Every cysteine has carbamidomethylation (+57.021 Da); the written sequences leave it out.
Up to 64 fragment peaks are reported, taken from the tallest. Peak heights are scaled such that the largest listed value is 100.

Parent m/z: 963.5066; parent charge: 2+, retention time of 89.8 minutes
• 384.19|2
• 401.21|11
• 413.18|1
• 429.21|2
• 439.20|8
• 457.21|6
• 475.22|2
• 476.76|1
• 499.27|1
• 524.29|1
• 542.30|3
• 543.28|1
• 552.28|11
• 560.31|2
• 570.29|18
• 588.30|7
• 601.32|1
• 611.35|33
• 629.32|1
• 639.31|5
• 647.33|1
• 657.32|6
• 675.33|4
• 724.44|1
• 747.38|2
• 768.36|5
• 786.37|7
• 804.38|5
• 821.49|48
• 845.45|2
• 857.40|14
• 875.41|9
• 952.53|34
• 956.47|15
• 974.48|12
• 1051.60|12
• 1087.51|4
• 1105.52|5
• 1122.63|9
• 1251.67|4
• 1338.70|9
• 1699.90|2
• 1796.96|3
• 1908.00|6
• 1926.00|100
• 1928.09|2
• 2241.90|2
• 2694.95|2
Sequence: EPFTLSEAVMPIPLPER, probability 99%
Mods: none; Monoisotopic mass: 1924.9968 Da; Precursor mass error: +0.9 ppm; Share of listed intensity explained: 87%; Precursor neutral mass: 1924.999 Da
Peak identities:
y3-NH3: 384.19
y3: 401.21
b4-H2O: 457.21
b4: 475.22
y8(2+): 476.76
a5: 560.31
b5-H2O: 570.29
b5: 588.30
y5: 611.35
b6-H2O: 657.32
b6: 675.33
y6: 724.44
b7-H2O: 786.37
b7: 804.38
y7: 821.49
b8-H2O: 857.40
b8: 875.41
y8: 952.53
b9-H2O: 956.47
b9: 974.48
y9: 1051.60
b10-H2O: 1087.51
b10: 1105.52
y10: 1122.63
y11: 1251.67
y12: 1338.70
y15: 1699.90
y16: 1796.96
p: 1926.00

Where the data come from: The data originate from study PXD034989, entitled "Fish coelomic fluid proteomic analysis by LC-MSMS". The peptides result from digestion with trypsin. Instrument | timsTOF Pro.